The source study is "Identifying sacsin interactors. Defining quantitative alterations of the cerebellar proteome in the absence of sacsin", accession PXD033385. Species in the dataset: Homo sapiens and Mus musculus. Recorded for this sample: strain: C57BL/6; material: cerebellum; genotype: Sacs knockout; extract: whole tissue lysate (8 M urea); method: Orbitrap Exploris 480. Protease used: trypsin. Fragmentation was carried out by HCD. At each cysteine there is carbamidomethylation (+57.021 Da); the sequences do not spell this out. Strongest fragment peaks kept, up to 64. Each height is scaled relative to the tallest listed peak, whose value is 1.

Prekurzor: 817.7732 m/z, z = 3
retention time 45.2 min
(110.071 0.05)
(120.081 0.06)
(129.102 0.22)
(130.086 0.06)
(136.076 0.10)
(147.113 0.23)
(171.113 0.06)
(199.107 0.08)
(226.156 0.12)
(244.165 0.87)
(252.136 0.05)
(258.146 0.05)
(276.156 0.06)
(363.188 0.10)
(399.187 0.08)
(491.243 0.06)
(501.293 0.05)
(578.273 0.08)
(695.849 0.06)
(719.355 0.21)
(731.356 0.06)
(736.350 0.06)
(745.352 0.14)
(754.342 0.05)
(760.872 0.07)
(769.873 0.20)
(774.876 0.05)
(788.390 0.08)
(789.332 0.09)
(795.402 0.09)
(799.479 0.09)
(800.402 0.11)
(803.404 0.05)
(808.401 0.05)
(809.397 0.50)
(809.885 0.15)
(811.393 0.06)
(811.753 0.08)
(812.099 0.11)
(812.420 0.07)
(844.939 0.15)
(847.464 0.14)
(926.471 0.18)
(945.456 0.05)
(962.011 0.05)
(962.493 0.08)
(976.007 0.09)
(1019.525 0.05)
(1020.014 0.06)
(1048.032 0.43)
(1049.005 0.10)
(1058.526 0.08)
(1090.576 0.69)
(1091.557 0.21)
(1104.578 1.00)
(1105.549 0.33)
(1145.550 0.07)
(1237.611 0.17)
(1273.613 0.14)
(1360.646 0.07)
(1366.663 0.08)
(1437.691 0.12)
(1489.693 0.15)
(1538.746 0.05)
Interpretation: VSYARPSSASIRDANLYVSGLPK (probable, 90%)
Molecular formula: C108H175N31O34 | Monoisotopic mass: 2450.2918 Da | Precursor error: +2.4 ppm | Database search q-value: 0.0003 | Measured neutral mass: 2450.298 Da | Residues the ladder does not order: V1-N15
Peak assignments: 129.10 -> y1-H2O+; 130.09 -> y1-NH3+; 136.08 -> imm. Y; 147.11 -> y1+; 226.16 -> y2-H2O+; 244.17 -> y2+; 258.15 -> SGL internal; 788.39 -> b15++; 812.10 -> parent-NH3+++; 844.94 -> b16++; 926.47 -> b17++; 976.01 -> b18++; 1019.53 -> b19++; 1048.03 -> b20++; 1104.58 -> b21++